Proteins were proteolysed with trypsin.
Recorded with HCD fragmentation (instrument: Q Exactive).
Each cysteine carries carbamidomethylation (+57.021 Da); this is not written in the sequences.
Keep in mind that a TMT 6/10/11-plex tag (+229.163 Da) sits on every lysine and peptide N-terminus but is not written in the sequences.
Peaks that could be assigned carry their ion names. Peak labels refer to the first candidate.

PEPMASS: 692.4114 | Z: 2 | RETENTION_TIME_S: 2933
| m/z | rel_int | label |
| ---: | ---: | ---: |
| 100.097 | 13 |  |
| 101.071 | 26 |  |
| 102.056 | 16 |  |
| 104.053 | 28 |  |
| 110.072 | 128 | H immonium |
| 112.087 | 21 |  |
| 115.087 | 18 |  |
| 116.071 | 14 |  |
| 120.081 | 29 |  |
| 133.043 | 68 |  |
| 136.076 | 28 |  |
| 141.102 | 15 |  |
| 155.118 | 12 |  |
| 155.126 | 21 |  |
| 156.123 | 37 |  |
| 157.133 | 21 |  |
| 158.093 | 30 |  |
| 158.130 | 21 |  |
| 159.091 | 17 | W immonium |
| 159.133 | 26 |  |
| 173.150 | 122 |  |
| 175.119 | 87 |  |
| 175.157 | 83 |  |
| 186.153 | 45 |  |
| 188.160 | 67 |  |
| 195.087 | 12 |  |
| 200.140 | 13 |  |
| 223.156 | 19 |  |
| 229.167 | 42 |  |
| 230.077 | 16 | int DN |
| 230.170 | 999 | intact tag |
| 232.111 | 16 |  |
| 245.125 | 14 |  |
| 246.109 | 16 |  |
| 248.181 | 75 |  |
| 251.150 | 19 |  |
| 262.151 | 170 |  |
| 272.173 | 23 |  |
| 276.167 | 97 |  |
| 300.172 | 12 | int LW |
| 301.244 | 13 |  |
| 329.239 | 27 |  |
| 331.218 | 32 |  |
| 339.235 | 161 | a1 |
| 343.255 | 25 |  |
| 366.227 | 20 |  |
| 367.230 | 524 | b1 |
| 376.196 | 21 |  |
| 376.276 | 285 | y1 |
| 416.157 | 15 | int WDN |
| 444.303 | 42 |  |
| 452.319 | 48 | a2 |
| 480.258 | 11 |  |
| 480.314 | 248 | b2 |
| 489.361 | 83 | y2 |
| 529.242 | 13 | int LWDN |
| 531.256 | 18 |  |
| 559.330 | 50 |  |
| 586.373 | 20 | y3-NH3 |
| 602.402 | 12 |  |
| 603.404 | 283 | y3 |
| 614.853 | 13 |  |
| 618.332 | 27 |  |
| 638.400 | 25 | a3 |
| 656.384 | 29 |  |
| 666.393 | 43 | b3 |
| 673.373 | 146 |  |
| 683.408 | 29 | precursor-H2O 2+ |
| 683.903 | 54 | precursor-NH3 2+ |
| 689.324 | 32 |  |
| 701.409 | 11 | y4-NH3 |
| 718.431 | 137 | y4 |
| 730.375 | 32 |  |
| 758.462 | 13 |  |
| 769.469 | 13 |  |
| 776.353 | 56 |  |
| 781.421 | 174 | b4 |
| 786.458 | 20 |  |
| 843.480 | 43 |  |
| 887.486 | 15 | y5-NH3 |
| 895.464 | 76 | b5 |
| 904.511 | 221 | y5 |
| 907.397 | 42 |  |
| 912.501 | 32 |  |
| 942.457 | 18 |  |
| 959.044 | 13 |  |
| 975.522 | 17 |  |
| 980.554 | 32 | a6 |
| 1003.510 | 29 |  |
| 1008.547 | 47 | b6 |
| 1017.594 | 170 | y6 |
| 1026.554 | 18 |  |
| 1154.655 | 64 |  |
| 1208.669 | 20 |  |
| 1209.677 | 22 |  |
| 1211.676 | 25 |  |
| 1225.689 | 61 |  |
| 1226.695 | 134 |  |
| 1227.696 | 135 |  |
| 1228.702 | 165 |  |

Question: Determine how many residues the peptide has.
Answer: Its length is 7 residues.

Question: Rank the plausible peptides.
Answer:
#1 HLWDNIK | firm